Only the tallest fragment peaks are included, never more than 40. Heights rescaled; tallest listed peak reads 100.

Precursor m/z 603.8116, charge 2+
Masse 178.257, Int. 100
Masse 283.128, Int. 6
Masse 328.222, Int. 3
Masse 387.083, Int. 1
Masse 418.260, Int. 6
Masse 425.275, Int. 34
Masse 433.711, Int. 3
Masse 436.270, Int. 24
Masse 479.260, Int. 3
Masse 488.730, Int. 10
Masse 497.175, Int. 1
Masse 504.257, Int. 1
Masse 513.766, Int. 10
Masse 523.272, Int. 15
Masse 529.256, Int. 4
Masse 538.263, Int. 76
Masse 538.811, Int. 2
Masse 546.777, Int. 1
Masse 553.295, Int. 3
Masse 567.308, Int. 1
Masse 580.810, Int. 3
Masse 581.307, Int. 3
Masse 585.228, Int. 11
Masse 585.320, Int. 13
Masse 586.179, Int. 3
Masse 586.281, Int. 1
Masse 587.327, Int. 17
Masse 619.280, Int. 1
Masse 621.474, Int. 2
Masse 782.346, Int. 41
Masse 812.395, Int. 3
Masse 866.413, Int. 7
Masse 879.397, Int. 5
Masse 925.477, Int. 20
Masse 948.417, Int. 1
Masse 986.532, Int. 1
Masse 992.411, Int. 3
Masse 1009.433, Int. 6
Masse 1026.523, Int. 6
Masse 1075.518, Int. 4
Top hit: AEFRDYPPVL
Probability correct: 0.99
Alternative assignments: none
Precursor mass error: +0.5 ppm
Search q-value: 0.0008
Protein match: Transcription elongation factor SPT6 (SUPT6H, Q7KZ85)
Protein's organism: Homo sapiens
Neutral mass: 1205.609 Da
What each peak is: {"328.222": "y3", "425.275": "y4", "504.257": "b4", "619.280": "b5", "782.346": "b6", "879.397": "b7", "488.730": "b8++", "1075.518": "b9", "538.263": "b9++", "529.256": "b9-H2O++"}

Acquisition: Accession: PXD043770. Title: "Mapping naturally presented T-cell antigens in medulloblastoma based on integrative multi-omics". Taxonomy: Homo sapiens. Sample conditions: material: brain tumor tissue; clinical group: medulloblastoma; extract: HLA class I immunoprecipitation (W6/32). Keep in mind that nobody digested this sample with a protease before measuring it. Instrument: Orbitrap Fusion Lumos; fragmentation: CID.